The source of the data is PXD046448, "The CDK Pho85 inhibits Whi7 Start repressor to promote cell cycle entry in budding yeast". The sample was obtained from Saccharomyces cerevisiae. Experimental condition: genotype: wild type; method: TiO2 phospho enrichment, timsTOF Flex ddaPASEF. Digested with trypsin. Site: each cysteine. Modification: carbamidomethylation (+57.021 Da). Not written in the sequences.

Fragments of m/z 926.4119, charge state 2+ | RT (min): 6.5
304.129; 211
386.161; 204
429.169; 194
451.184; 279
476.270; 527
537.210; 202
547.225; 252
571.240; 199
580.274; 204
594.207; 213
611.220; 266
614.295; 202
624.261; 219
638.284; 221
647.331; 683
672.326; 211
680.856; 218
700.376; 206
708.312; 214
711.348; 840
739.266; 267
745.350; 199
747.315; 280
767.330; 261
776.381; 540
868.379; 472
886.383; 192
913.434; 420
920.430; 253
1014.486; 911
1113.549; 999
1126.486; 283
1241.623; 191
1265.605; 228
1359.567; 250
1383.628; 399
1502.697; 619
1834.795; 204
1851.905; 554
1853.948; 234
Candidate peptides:
1. N[Deamidated]SFTCQVTHEGNTVEK | 90%
PTMs: deamidation on N1; Formula: C76H118N22O30S; Calculated mass: 1850.8105 Da; Share of listed intensity explained: 47%; Cleavages seen: 9 of 15
Assignments: y4 476.270, y6 647.331, y7 776.381, y8 913.434, y9 1014.486, y10 1113.549, y11 1241.623, y13 1502.697, b4 451.184, b5 611.220, b6 739.266, y12-H2O 1383.628, internal-FTCQ 537.210